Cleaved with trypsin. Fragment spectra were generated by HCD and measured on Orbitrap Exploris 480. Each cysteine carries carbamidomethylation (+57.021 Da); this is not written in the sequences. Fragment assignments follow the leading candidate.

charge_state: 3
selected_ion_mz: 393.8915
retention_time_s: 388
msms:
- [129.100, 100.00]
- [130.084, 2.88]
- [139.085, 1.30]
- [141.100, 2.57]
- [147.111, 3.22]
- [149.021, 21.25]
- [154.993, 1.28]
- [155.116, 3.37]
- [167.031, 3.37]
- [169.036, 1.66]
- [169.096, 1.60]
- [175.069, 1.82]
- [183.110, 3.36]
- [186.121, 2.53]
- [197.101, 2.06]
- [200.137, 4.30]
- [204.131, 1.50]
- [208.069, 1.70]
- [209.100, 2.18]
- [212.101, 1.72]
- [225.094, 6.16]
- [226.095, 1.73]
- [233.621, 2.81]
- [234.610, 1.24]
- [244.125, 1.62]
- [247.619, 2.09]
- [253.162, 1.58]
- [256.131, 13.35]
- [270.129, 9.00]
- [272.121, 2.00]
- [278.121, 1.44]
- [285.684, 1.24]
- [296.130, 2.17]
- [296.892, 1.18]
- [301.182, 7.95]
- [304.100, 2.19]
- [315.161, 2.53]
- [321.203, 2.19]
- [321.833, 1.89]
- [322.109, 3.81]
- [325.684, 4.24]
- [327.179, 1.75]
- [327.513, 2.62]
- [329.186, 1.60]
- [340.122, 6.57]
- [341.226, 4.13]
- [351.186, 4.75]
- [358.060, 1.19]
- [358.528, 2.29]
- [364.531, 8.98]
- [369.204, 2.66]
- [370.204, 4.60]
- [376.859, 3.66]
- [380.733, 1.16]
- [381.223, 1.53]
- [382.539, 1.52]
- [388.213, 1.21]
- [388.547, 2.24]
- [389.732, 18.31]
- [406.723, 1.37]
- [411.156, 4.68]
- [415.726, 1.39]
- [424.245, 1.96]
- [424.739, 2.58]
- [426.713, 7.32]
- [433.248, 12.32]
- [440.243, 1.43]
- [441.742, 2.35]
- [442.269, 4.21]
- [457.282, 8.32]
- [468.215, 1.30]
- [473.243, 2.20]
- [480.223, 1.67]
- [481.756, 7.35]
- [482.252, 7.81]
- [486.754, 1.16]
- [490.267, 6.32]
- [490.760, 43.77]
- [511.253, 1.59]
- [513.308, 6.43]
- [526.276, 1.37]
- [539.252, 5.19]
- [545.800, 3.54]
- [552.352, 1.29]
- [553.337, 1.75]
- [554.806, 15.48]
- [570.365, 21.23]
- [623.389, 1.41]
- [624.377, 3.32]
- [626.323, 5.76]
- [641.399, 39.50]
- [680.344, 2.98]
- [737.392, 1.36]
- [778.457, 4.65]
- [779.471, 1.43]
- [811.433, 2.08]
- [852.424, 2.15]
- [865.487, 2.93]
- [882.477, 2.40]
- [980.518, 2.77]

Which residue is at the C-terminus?
K, lysine.

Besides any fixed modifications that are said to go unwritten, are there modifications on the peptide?
None to report.

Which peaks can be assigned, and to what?
mz,ion
147.111,y1 +K
204.131,y2 +G
301.182,y3 +P
457.282,y4 +R
570.365,y5 +I
285.684,y5^2
641.399,y6 +A
321.203,y6^2
778.457,y7 +H
389.732,y7^2
865.487,y8 +S
433.248,y8^2
980.518,y9 +D
490.760,y9^2
554.806,y10^2 +K
370.204,y10^3
200.137,b2 +AK
315.161,b3 +D
539.252,b5 +SH
270.129,b5^2
440.243,b8^2 +AIR
129.100,y1-18
130.084,y1-17
186.121,y2-18
553.337,y5-17
624.377,y6-17
381.223,y7-17^2
424.245,y8-18^2
424.739,y8-17^2
481.756,y9-18^2
482.252,y9-17^2
545.800,y10-18^2
183.110,b2-17
511.253,a5
388.213,precursor-17^3
197.101,int SH-28
209.100,int HA
225.094,int SH
244.125,int KD
278.121,int SHA-18
296.130,int SHA
322.109,int DSH-18
340.122,int DSH
341.226,int AIR
411.156,int DSHA
468.215,int KDSH

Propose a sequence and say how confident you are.
- AKDSHAIRPGK, 0.99